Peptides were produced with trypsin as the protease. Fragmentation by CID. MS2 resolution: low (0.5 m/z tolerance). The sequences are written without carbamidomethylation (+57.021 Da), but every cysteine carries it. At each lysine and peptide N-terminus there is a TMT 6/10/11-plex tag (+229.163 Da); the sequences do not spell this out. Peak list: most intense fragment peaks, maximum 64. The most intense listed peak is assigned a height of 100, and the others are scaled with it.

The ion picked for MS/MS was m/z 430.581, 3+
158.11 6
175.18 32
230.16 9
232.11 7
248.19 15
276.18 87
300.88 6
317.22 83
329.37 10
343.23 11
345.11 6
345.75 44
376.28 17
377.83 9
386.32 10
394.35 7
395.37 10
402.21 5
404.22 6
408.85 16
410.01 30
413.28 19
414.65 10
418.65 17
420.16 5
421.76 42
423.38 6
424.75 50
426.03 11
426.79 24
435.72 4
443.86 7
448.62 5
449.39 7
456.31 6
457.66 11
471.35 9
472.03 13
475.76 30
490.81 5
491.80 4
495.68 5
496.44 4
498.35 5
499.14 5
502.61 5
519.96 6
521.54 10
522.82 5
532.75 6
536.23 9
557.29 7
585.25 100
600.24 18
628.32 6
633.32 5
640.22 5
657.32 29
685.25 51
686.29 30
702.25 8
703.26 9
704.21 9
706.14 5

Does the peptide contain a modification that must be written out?
No, none.

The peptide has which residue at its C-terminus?
That is lysine (K).

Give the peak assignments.
317.22 -> y(3)++, 329.37 -> b(4)++, 343.23 -> b(1), 345.75 -> y(4)++, 376.28 -> y(1), 377.83 -> b(5)++, 410.01 -> y(5)++, 424.75 -> p-H2O+++, 457.66 -> b(6)++, 536.23 -> y(2), 600.24 -> b(3), 633.32 -> y(3), 657.32 -> b(4)

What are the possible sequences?
LEQGPCK - very strong

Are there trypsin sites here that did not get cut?
Missed sites: 0.

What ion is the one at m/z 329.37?
Ion: b(4)++. m/z: 329.37. Corresponds to the first 4 residues (LEQG), charge 2+.

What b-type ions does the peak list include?
b1, b3, b4, b5 and b6.

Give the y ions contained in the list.
y1, y2, y3, y4 and y5.